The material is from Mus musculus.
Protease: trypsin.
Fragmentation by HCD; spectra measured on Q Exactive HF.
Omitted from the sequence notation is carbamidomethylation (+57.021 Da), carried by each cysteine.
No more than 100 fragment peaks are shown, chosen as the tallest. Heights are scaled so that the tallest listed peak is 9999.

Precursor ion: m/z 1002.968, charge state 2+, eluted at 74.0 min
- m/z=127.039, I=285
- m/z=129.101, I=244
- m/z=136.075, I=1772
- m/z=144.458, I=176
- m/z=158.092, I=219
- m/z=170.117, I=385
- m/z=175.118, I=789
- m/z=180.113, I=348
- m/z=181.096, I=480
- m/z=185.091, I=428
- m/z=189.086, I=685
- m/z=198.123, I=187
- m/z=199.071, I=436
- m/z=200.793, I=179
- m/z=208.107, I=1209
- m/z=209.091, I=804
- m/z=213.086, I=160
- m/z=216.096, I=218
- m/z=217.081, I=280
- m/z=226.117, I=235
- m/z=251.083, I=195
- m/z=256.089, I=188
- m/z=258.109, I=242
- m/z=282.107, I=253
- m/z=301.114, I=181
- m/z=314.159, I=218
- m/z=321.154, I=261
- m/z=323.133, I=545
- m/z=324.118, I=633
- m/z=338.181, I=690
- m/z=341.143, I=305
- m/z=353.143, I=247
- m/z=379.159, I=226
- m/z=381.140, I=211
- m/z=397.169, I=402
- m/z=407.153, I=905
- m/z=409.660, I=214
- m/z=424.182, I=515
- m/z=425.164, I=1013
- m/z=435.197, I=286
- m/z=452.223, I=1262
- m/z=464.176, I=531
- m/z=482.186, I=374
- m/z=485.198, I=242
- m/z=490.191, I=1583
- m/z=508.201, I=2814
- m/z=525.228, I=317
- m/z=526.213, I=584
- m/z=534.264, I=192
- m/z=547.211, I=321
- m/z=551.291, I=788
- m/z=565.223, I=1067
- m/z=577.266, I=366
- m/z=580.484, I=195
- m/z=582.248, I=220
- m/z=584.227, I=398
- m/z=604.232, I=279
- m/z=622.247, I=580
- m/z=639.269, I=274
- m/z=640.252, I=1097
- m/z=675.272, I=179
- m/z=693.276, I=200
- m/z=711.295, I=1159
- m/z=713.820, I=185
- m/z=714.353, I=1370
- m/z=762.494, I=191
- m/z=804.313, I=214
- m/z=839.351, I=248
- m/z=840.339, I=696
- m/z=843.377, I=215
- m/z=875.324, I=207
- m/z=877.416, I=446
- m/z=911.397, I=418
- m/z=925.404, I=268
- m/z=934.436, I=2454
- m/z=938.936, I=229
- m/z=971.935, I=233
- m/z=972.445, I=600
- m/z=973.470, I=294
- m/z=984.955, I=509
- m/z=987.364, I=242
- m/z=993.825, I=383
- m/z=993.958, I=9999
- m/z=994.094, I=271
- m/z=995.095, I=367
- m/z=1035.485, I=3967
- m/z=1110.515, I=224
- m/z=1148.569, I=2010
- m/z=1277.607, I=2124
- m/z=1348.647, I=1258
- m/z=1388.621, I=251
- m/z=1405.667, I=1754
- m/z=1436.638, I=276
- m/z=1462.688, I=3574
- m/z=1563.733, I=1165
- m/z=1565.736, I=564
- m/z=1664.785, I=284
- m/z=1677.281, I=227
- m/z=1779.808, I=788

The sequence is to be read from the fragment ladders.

The uncharged mass of the precursor at m/z 1002.968 (2+) is 2003.921 Da.

Starting from water plus a proton (19.018), the y series reads from the C-terminus:
y1 175.118: +156.100 = R
y2 338.181: +163.063 = Y
y3 452.223: +114.042 = N
y4 551.291: +99.068 = V
y5 714.353: +163.062 = Y
y6 877.416: +163.063 = Y
y7 934.436: +57.020 = G
y8 1035.485: +101.049 = T
y9 1148.569: +113.084 = L/I
y10 1277.607: +129.038 = E
y11 1348.647: +71.040 = A
y12 1405.667: +57.020 = G
y13 1462.688: +57.021 = G
y14 1563.733: +101.045 = T
y15 1664.785: +101.052 = T
y16 1779.808: +115.023 = D
From the last y ion to the whole peptide (MH+): 225.12 = a gap, perhaps P + Q

Take a proton (1.007) as the start and read the b series from the N-terminus:
b2 226.117: +225.110 = a gap, perhaps P + Q
b3 341.143: +115.026 = D

Together the steps give [225.110]DTTGGAELTGYYVNYR, with each open stretch written as its mass. L = Leu or Ile.

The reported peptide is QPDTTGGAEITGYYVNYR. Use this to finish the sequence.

225.110 Da is QP, whose residues add up to 225.111.
Its calculated mass is 2003.922 Da, and the precursor gives 2003.921.

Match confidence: 99%
Peak identities: p-H2O²⁺ = 993.96 | y8 = 1035.49 | y13 = 1462.69 | y7 = 934.44 | y10 = 1277.61 | y9 = 1148.57 | immonium Y = 136.08 | y12 = 1405.67 | y5 = 714.35 | y3 = 452.22 | y11 = 1348.65 | b2-H2O = 208.11 | y14 = 1563.73 | b8-NH3 = 711.30 | b7-NH3 = 640.25 | b4-NH3 = 425.16 | b2-NH3 = 209.09 | y1 = 175.12 | y16 = 1779.81 | y4 = 551.29 | b9-NH3 = 840.34 | y2 = 338.18 | int. DT-CO = 189.09 | b3-NH3 = 324.12 | b5-NH3 = 526.21 | b3-H2O = 323.13 | b4-H2O = 424.18 | y6 = 877.42 | int. DT-H2O = 199.07 | int. PD-CO = 185.09 | b5-H2O = 525.23 | b3 = 341.14 | y3-NH3 = 435.20 | y15 = 1664.79 | int. DT = 217.08 | b14-H2O = 1436.64 | b7-H2O = 639.27 | y2-NH3 = 321.15 | b9-H2O = 839.35 | int. TGYY = 485.20 | int. GAE = 258.11 | b2 = 226.12 | y17²⁺ = 938.94 | b6-H2O = 582.25 | y1-NH3 = 158.09 | int. TGG = 216.10 | y4-NH3 = 534.26 | a2 = 198.12 | int. PD = 213.09